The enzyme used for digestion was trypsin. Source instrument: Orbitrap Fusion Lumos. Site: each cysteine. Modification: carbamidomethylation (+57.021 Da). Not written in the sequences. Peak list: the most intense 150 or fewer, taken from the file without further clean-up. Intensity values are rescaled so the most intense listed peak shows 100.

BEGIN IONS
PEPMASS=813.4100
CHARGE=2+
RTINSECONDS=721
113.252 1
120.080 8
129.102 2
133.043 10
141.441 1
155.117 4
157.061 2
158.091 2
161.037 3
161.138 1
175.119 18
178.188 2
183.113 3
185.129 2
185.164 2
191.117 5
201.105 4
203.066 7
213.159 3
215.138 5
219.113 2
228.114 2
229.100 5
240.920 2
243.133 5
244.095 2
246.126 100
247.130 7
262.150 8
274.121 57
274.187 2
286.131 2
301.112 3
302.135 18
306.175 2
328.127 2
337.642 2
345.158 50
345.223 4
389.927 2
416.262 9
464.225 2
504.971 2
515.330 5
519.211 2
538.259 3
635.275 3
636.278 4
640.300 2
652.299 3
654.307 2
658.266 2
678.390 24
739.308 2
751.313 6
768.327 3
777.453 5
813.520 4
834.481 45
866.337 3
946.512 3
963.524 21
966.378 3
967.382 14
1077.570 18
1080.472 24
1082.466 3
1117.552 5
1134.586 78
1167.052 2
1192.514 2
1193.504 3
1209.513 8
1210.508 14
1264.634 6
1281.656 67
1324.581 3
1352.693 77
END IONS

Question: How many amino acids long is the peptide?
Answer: It contains 15 residues.

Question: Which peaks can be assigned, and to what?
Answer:
  120.080 imm(F)
  133.043 a1
  158.091 y1-NH3
  175.119 y1
  185.129 int IA
  191.117 int AF-CO
  219.113 int AF
  246.126 a2
  247.130 a2 M+1
  274.121 b2
  274.187 y2
  301.112 int GNE
  345.158 b3
  345.223 y3
  416.262 y4
  515.330 y5
  678.390 y6
  777.453 y7
  834.481 y8
  963.524 y9
  1077.570 y10
  1117.552 y11-NH3
  1134.586 y11
  1264.634 y12-NH3
  1281.656 y12
  1352.693 y13

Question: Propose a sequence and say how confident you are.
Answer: CIAFGNEGVYVAAVR
Probability correct: 0.99

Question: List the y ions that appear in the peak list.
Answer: y1, y2, y3, y4, y5, y6, y7, y8, y9, y10, y11, y12 and y13.